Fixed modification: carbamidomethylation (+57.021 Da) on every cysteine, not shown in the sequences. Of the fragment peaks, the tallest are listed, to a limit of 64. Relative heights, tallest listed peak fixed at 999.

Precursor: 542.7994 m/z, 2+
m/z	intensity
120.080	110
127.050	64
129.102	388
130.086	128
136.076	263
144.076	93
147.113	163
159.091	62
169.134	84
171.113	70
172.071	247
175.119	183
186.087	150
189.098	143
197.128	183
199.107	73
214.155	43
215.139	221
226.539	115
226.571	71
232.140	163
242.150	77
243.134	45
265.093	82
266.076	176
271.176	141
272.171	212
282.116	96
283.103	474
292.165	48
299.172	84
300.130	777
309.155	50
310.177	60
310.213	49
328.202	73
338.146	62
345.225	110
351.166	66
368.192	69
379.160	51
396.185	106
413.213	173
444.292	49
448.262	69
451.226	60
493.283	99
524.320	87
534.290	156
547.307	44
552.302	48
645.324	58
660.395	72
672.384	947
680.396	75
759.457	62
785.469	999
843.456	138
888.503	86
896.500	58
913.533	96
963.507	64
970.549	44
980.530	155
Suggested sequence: NGQLMPVIGR
Chance of being right: 0.99
Modifications: none
Calculated mass: 1083.5859 Da
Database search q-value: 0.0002
Organism: Fervidobacterium pennivorans
Neutral mass: 1083.584 Da
Residues the ladder does not order: none
Marked peaks: [(144.076, "a2"), (169.134, "internal PV-CO"), (171.113, "internal IG"), (172.071, "b2"), (175.119, "y1"), (186.087, "internal GQ"), (197.128, "internal PV"), (214.155, "internal QL-CO"), (232.140, "y2"), (242.150, "internal QL"), (271.176, "y5++"), (282.116, "b3-H2O"), (283.103, "b3-NH3"), (299.172, "internal GQL"), (300.130, "b3"), (310.213, "internal PVI"), (345.225, "y3"), (396.185, "b4-NH3"), (413.213, "b4"), (444.292, "y4"), (524.320, "y5-NH3"), (534.290, "prec-NH3++"), (672.384, "y6"), (785.469, "y7"), (896.500, "y8-NH3"), (913.533, "y8"), (970.549, "y9")]

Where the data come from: The biological source of the sample is Fervidobacterium pennivorans DSM 9078. Sample conditions: strain: DSM 9078; genome: CP003260. Proteins were subjected to digestion with trypsin. MS/MS acquired on Orbitrap Exploris 480.